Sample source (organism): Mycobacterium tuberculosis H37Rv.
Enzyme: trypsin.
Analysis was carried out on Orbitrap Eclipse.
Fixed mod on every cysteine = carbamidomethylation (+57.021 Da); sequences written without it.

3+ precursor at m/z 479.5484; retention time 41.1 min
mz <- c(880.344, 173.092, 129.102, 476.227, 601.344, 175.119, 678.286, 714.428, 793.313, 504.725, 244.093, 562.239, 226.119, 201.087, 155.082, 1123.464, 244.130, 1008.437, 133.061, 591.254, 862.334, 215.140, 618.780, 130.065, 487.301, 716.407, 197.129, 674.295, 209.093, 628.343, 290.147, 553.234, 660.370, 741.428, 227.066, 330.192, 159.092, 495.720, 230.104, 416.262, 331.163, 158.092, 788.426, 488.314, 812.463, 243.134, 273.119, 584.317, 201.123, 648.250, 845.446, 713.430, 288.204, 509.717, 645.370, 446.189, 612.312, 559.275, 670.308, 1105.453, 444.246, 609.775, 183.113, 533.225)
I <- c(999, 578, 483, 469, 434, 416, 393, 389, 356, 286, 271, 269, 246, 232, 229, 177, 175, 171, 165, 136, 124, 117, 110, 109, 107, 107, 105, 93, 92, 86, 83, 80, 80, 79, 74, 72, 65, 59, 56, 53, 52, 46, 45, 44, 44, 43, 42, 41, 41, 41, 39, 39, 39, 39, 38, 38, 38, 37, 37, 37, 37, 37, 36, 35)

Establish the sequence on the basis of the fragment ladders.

The 3+ precursor at m/z 479.5484 corresponds to a neutral mass of 1435.623 Da.

The y ions, taken from the C-terminus, build up from water plus a proton (19.018):
y1 175.119: +156.101 = R
y2 290.147: +115.028 = D
y3 476.227: +186.080 = W
y4 591.254: +115.027 = D
y5 678.286: +87.032 = S
y6 793.313: +115.027 = D
y7 880.344: +87.031 = S
y8 1008.437: +128.093 = K
y9 1123.464: +115.027 = D
Subtract the last y ion from the whole peptide (MH+): 313.17 = a gap (residues unknown)

So far the sequence reads [313.17]DKSDSDWDR, with masses in place of the unread parts.

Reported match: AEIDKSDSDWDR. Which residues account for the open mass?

AEI weighs 313.164, for the gap of 313.17.
Whole peptide: calculated 1435.622 Da, measured 1435.623.

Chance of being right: 0.99
Fragment ions:
158.092	y1-NH3
159.092	immonium W
173.092	a2
175.119	y1
201.087	b2
215.140	EI-CO internal
230.104	y3-NH3++
243.134	EI internal
244.130	DK internal
273.119	y2-NH3
290.147	y2
331.163	DKS internal
444.246	IDKS internal
446.189	DKSD internal
476.227	y3
495.720	y8-H2O++
504.725	y8++
553.234	y9-H2O++
562.239	y9++
591.254	y4
609.775	y10-H2O++
618.780	y10++
674.295	y11-H2O++
678.286	y5
793.313	y6
862.334	y7-H2O
880.344	y7
1008.437	y8
1105.453	y9-H2O
1123.464	y9
Probably co-isolated: DQINAQLR [z=2] - b2 244.093, y2 288.204, y3 416.262, y4 487.301, y5 601.344, y6 714.428